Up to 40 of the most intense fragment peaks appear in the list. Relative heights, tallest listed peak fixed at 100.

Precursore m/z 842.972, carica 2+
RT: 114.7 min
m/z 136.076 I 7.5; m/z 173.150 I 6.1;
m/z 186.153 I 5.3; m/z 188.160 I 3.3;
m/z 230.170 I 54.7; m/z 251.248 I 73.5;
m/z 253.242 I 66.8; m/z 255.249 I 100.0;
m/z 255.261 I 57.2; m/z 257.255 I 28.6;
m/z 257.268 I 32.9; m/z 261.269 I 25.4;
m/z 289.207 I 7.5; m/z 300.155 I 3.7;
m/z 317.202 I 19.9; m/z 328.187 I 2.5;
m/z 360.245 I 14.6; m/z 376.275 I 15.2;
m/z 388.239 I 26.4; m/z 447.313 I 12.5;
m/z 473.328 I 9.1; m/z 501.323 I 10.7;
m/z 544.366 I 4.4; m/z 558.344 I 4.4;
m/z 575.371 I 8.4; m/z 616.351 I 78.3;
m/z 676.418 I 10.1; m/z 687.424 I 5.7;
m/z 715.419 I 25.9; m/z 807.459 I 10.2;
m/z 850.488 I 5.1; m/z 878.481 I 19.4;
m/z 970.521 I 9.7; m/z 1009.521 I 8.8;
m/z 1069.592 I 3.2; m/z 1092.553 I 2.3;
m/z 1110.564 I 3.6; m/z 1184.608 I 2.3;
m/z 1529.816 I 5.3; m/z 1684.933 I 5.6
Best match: (tmt)-SAIDVYMTQAK(tmt)
P(correct): 0.99
Alternative assignments: none found
Chemical formula: C69[13C]8H127N15[15N]2O22S
Theoretical neutral mass: 1683.9271 Da
Cleavages seen: 10 of 10
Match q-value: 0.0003
From protein: Apolipoprotein A-Ib (A0A3Q2D4Y7)
Location: 34-44
Neutral mass: 1683.929 Da
Order not shown by the fragments: none
Assignments:
136.076  imm Y
230.170  cleaved tag
289.207  a1
300.155  AID internal
317.202  b1
328.187  IDV internal
360.245  a2
376.275  y1
388.239  b2
447.313  y2
473.328  a3
501.323  b3
558.344  y3-NH3
575.371  y3
616.351  b4
676.418  y4
687.424  a5
715.419  b5
807.459  y5
850.488  a6
878.481  b6
970.521  y6
1009.521  b7
1069.592  y7
1092.553  b8-H2O
1110.564  b8
1184.608  y8
1684.933  parent

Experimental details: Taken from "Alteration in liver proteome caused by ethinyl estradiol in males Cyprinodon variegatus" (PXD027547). This sample is of Cyprinodon variegatus origin. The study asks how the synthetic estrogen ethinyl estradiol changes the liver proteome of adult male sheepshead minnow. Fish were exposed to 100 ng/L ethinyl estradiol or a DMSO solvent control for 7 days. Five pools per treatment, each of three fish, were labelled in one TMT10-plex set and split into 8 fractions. The sample: run type: fraction series; material: liver; sex: male; TMT mix: 5 ethinyl estradiol 100 ng/L pools and 5 solvent control (DMSO) pools; time: 7 days exposure. Proteins were subjected to digestion with trypsin. Acquired on LTQ Orbitrap Elite.